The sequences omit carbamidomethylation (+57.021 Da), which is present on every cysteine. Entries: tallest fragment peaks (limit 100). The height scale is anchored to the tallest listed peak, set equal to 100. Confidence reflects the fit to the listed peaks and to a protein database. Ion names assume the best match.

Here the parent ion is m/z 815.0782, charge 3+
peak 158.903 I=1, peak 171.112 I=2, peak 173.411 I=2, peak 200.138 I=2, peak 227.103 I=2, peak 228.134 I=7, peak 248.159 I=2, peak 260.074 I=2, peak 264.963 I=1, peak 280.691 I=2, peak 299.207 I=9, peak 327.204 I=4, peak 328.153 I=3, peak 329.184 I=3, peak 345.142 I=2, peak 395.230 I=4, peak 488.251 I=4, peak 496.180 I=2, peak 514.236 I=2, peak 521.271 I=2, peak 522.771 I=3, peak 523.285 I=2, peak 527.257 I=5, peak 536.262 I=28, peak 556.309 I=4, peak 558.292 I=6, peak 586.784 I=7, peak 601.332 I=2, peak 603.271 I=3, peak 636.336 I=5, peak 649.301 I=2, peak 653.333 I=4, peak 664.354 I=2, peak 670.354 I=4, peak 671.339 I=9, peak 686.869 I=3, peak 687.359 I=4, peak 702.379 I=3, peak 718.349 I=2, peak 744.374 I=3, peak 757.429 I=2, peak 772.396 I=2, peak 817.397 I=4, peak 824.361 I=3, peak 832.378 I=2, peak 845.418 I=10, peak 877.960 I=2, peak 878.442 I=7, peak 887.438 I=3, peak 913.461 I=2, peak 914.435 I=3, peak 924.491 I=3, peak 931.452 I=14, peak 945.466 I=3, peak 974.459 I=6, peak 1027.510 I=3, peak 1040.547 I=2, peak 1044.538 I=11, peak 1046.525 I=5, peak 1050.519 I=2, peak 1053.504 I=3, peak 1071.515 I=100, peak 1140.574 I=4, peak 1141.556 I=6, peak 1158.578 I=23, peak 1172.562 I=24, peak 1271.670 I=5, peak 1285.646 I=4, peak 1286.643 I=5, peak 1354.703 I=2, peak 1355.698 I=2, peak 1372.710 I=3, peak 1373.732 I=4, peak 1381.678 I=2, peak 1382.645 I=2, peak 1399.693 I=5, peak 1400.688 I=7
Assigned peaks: {"b2": 171.112, "a3": 200.138, "internal PE": 227.103, "b3": 228.134, "y2": 248.159, "a4": 299.207, "b4": 327.204, "internal TPE": 328.153, "internal VTQ": 329.184, "internal TQN(deam)": 345.142, "y3": 395.230, "internal PYLN": 488.251, "y8-H2O++": 527.257, "y8++": 536.262, "b6": 556.309, "y4": 558.292, "y9++": 586.784, "internal PYLNL": 601.332, "b7": 671.339, "internal PYLNLT": 702.379, "y5": 744.374, "internal PETWYF": 824.361, "y6": 845.418, "y14-NH3++": 878.442, "b9-NH3": 914.435, "b9": 931.452, "y7": 974.459, "b10-NH3": 1027.510, "b10": 1044.538, "y8-H2O": 1053.504, "y8": 1071.515, "b11-H2O": 1140.574, "b11-NH3": 1141.556, "b11": 1158.578, "y9": 1172.562, "b12": 1271.670, "y10": 1285.646, "y10 13C": 1286.643, "b13-H2O": 1354.703, "b13-NH3": 1355.698, "b13": 1372.710, "y11-H2O": 1381.678, "y11": 1399.693, "y11 13C": 1400.688}
Top hit: LGGVTQN(deam)PYLNLTPETWYFTK
Probability: 70%
Precursor neutral mass: 2442.213 Da

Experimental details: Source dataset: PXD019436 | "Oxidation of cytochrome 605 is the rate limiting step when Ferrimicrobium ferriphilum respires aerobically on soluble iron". The material is from Ferrimicrobium acidiphilum DSM 19497. Digestion: trypsin. Which instrument and fragmentation? Orbitrap Fusion and HCD.